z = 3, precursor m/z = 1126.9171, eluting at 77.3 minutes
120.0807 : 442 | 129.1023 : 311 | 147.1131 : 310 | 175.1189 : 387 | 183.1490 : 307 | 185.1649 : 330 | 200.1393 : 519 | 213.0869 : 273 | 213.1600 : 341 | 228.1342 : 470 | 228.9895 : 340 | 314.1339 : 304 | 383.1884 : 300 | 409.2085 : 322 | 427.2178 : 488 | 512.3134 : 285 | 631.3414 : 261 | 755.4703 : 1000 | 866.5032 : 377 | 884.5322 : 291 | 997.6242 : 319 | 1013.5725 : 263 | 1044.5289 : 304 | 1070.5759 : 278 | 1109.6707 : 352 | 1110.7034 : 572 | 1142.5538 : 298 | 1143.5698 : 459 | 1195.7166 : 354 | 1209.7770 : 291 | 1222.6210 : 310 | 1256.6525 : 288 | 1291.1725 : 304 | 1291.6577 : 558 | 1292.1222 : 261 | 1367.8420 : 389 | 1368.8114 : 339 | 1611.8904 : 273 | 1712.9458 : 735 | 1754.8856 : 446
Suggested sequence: NLNTELIGLSVDSNISHIEWVNWIEQNLK - 0.60
Precursor neutral mass: 3377.729 Da
Annotation: 129.1023: y1-H2O, 147.1131: y1, 200.1393: a2, 228.1342: b2, 631.3414: y5

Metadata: Sample details: organism: Metallosphaera javensis; material: whole cells; treatment: none (host monoculture). Proteins were proteolysed with trypsin. Instrument = Orbitrap Exploris 480; fragmentation = HCD.